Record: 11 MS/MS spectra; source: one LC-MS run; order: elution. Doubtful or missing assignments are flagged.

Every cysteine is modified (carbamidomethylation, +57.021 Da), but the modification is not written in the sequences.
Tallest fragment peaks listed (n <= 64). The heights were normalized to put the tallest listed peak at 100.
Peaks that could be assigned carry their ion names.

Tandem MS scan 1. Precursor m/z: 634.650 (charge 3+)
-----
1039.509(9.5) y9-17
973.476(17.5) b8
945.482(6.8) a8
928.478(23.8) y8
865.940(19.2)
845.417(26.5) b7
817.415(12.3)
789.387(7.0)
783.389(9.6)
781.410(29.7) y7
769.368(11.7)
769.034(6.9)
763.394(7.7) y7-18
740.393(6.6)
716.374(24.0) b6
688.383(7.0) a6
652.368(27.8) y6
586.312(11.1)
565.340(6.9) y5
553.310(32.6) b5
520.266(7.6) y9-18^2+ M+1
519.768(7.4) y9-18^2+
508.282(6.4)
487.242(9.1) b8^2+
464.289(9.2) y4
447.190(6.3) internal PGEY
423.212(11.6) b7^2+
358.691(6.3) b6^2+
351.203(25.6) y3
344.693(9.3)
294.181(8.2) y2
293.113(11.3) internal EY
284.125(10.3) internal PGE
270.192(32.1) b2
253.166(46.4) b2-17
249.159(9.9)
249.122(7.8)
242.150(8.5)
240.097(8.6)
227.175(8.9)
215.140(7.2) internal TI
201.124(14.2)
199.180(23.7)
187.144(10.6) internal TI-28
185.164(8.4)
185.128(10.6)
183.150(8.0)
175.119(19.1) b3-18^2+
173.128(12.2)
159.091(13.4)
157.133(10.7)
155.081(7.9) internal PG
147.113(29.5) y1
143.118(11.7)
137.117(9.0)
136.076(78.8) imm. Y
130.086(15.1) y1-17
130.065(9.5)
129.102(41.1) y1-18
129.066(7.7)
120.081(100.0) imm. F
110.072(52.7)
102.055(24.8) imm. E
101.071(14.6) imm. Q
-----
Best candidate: IRPGEYEQFESTIGFK via the M+1 peak
P(correct): 90%
Competing matches: none close
PTMs: none | Chemical formula: C87H129N21O27

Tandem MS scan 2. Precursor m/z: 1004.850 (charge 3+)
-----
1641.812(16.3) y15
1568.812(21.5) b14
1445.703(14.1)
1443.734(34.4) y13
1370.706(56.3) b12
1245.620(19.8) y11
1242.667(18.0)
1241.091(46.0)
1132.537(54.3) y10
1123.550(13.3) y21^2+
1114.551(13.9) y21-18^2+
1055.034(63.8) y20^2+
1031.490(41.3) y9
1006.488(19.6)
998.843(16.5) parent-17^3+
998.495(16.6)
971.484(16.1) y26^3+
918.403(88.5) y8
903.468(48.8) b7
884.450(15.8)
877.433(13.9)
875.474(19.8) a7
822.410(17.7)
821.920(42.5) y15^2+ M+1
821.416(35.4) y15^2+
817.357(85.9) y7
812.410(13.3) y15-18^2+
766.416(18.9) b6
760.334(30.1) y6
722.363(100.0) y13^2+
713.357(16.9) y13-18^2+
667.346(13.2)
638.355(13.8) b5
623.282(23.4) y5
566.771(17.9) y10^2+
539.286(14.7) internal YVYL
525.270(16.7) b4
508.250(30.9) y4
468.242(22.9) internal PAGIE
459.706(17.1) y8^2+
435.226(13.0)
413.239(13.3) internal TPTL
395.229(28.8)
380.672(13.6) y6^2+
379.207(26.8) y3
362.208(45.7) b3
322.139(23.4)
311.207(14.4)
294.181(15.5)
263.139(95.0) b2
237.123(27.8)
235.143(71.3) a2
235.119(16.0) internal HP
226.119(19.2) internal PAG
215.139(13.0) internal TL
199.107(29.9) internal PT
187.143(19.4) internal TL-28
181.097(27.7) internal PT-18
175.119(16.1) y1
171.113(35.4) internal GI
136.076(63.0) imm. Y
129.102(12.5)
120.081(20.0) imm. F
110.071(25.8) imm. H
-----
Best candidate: VYVYLQHPAGIEPTPTLTLTGHDEFGR via the M+1 peak
P(correct): 90%
Competing matches: none close
PTMs: none | Chemical formula: C138H207N35O41

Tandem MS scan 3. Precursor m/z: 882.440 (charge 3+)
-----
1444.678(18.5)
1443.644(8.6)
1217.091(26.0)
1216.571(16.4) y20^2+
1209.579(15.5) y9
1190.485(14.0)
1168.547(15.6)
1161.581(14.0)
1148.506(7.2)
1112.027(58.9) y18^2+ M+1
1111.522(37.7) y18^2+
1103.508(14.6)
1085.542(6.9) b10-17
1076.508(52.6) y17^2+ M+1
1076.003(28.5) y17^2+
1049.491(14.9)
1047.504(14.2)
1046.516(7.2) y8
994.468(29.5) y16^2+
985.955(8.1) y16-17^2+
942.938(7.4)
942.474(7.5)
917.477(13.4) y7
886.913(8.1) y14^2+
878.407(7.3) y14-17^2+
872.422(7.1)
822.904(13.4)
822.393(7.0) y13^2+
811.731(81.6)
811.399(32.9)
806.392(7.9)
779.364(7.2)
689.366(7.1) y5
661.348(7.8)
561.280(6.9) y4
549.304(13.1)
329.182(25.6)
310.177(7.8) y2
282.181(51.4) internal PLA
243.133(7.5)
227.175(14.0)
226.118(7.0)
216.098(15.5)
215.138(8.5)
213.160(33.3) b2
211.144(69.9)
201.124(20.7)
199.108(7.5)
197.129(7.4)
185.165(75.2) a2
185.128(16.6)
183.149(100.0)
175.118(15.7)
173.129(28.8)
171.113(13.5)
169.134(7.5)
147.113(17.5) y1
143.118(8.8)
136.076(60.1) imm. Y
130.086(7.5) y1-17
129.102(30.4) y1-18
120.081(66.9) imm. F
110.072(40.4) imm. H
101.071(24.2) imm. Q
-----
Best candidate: VLPLAYSQETVSFYEDLKNHYK via the M+1 peak
P(correct): 70%
Competing matches: VLPLAYSQ(deam)ETVSFYEDLKNHYK (confidence 20%)

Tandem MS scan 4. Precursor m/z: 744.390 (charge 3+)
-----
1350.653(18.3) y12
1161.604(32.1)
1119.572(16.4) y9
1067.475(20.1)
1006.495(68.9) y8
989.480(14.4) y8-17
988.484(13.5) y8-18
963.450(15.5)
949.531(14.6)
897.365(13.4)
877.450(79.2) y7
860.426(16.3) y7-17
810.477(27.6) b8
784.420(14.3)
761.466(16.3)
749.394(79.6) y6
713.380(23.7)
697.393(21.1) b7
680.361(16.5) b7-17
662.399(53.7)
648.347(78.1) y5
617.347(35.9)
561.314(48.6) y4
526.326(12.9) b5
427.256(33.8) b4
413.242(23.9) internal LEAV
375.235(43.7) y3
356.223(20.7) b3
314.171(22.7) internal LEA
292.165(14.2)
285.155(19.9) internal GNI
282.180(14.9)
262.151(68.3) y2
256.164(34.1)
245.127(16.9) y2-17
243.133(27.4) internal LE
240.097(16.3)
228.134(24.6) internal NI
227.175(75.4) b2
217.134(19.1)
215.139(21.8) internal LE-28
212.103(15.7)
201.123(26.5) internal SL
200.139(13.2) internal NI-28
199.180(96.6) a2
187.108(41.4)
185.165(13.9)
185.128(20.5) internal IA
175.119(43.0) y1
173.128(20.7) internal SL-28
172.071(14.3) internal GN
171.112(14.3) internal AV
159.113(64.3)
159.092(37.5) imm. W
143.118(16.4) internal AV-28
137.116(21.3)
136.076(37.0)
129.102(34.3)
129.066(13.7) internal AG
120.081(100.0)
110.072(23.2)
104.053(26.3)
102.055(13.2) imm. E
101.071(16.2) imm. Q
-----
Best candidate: ILEAVGNIAGSSLEQTSWLSR
P(correct): 99%
Competing matches: none close
PTMs: none | Chemical formula: C97H159N27O33

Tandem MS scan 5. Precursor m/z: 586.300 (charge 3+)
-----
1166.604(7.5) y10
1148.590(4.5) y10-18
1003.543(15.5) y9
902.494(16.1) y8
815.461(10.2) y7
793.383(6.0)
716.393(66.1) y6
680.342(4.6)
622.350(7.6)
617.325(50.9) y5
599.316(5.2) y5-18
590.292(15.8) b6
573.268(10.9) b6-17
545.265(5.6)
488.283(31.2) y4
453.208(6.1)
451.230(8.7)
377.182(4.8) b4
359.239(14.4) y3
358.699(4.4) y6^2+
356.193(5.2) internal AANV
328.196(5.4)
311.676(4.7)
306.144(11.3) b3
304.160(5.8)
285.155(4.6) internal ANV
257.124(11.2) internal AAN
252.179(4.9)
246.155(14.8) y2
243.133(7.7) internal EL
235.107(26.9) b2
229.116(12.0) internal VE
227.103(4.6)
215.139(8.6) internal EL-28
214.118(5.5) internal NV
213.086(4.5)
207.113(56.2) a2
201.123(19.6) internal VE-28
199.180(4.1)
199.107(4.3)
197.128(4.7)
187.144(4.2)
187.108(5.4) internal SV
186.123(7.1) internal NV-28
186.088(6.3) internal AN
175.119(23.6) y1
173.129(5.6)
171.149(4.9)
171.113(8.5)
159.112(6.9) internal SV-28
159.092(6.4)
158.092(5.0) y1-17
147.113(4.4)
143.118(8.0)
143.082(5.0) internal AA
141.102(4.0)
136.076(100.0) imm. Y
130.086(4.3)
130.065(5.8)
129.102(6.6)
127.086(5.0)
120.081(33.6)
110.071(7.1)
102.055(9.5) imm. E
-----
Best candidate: AYAANVYTSVVEELAR via the M+1 peak
P(correct): 90%
Competing matches: none close
PTMs: none | Chemical formula: C78H122N20O26

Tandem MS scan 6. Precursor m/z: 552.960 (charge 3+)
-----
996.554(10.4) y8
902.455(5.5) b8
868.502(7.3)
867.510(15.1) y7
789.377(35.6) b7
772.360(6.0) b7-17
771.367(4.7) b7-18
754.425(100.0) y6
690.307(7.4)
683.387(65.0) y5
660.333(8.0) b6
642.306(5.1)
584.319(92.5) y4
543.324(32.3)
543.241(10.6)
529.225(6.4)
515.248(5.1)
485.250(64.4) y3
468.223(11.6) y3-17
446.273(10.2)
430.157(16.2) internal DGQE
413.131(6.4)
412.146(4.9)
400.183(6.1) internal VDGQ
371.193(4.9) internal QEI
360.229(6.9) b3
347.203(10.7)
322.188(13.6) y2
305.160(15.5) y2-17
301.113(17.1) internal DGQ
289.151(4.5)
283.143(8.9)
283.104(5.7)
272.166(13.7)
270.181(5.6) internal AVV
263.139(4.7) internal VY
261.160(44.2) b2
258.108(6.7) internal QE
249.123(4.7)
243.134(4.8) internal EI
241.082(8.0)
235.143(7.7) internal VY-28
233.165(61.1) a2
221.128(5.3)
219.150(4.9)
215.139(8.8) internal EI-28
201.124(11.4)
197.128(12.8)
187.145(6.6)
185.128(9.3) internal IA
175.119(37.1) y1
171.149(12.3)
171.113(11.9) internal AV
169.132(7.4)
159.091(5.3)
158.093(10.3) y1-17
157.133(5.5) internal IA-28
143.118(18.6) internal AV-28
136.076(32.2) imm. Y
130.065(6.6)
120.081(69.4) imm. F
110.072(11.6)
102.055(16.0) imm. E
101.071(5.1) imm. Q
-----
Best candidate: LFVDGQEIAVVYFR via the M+1 peak
P(correct): 90%
Competing matches: none close
PTMs: none | Chemical formula: C79H118N18O21

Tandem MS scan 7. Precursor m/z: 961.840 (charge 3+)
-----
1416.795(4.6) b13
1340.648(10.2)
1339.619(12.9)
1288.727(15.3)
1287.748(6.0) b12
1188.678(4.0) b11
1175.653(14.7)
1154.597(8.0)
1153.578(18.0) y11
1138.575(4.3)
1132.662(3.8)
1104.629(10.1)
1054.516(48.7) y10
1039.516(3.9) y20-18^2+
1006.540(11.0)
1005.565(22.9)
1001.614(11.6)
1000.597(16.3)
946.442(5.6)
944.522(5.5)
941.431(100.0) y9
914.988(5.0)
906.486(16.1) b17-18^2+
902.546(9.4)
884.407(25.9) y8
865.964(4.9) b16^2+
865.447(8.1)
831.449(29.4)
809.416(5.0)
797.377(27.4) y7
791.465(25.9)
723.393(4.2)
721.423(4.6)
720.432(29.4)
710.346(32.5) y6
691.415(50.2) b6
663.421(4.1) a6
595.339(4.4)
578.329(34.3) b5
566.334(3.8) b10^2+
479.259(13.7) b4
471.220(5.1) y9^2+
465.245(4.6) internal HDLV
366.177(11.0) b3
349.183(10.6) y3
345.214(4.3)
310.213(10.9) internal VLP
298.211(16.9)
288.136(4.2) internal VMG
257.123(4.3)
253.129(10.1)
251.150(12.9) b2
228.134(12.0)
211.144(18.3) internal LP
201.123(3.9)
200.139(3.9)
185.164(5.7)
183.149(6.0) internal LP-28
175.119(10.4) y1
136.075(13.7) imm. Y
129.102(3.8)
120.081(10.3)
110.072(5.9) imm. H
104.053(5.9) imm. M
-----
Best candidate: LHDLVLPLVMGVQ(deam)QGEVLGSSPYTSSR
P(correct): 50%
Competing matches: LHDLVLPLVMGVQQGEVLGSSPYTSSR via the M+1 peak (confidence 45%)

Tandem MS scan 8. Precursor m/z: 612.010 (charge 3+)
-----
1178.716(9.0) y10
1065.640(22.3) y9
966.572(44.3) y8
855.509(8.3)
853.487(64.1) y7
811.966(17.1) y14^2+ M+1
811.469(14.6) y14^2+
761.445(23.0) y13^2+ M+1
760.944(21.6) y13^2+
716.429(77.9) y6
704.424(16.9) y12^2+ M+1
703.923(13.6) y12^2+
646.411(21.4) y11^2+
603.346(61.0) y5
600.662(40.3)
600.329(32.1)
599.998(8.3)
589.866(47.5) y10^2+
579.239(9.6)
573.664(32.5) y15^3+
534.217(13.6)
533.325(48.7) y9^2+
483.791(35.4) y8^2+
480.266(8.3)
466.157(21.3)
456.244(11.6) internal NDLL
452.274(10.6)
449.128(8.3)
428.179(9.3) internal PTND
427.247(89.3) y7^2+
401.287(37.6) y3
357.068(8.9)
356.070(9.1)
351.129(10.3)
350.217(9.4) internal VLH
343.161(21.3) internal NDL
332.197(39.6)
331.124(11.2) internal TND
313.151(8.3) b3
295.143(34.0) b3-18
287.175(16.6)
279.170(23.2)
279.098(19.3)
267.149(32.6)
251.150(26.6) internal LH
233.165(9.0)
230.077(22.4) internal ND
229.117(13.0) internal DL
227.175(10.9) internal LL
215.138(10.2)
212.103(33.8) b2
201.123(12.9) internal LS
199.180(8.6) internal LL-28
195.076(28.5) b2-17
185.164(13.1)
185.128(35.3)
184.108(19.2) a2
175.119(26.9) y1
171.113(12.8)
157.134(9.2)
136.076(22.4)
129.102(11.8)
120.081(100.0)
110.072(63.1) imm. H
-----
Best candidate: NPTNDLLVLHLSDLIR via the M+1 peak
P(correct): 80%
Competing matches: NPTN(deam)DLLVLHLSDLIR (confidence 10%)

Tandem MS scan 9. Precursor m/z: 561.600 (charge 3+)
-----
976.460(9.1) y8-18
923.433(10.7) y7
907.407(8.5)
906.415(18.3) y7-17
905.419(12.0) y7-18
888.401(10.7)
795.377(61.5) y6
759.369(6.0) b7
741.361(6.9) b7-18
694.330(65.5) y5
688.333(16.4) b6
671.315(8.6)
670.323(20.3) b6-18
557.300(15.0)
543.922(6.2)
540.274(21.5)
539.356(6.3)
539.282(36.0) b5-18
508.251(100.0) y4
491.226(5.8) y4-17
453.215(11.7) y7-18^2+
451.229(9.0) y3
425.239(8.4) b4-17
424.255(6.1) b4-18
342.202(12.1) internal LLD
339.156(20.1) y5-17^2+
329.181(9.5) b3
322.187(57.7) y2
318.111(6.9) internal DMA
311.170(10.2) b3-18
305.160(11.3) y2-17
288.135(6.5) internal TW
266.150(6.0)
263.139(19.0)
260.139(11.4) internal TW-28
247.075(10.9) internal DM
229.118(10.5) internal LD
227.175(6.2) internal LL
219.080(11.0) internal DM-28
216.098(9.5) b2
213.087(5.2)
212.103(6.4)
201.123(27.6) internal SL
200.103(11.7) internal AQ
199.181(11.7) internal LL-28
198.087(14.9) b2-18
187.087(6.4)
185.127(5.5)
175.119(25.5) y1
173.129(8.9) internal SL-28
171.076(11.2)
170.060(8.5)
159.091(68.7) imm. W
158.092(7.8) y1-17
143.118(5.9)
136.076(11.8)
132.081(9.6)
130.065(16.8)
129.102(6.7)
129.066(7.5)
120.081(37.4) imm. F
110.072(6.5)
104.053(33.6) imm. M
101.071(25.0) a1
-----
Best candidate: QSLLDMAQTWGEFR via the M+1 peak
P(correct): 85%
Competing matches: other (confidence 15%)
PTMs: none | Chemical formula: C74H112N20O23S

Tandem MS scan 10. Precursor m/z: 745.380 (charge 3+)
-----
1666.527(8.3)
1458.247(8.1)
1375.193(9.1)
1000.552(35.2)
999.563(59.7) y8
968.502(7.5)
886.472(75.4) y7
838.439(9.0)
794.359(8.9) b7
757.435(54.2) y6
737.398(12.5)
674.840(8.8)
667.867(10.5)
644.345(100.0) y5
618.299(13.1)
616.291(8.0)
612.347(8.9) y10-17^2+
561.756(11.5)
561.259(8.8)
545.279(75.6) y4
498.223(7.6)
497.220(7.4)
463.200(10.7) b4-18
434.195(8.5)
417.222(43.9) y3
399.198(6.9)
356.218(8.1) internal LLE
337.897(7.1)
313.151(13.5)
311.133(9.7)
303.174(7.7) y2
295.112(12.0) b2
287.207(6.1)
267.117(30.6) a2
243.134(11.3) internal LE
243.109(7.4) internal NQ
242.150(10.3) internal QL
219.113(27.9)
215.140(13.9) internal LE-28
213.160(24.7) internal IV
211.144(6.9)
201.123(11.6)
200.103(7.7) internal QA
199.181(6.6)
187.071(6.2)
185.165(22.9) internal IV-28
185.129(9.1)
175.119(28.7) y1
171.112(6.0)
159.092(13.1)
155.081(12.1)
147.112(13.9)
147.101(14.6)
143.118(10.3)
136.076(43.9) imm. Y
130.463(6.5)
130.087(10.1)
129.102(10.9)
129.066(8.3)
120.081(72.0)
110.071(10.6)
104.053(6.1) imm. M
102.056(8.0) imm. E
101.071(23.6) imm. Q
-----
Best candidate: YMSVNQAAQ(deam)QLLEIVQNQR
P(correct): 40%
Competing matches: YMSVNQAAQQ(deam)LLEIVQNQR (confidence 35%); YMSVNQAAQQLLEIVQNQR via the M+1 peak (confidence 10%); YMSVN(deam)QAAQQLLEIVQNQR (confidence 5%)

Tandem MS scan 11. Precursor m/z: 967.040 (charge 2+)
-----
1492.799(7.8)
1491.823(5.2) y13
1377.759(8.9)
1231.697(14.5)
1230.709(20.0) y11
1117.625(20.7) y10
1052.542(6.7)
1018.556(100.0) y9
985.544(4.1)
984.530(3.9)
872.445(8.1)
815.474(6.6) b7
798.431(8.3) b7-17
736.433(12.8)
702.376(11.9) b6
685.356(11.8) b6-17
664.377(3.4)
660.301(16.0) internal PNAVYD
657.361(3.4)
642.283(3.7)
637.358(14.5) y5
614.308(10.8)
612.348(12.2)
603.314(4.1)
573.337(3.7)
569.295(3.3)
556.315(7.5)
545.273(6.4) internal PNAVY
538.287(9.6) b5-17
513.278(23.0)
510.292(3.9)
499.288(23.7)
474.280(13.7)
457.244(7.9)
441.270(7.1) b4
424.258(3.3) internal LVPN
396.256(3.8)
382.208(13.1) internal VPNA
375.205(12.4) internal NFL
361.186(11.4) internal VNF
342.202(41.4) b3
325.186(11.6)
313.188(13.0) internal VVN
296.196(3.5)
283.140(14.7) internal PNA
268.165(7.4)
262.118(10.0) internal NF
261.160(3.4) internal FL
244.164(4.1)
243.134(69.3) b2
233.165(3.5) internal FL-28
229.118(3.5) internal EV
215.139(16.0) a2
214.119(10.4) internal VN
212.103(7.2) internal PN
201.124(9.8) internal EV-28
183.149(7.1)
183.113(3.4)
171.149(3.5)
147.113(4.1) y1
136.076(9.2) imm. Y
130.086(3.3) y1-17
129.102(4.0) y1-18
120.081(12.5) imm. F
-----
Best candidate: IEVVNFLVPNAVYDIVK via the M+1 peak
P(correct): 90%
Competing matches: none close
PTMs: none | Chemical formula: C92H146N20O25

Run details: Organism(s): Homo sapiens. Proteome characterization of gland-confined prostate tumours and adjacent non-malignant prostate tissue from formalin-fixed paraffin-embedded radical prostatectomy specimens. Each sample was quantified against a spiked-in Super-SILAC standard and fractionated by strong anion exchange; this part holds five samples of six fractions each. Sample details: material: prostate tissue, formalin-fixed paraffin-embedded; method: Super-SILAC spike-in standard, SAX fractionation, Q Exactive; extract: whole cell protein extract, FASP digest. Digestion protease: trypsin. Fragmentation was carried out by HCD.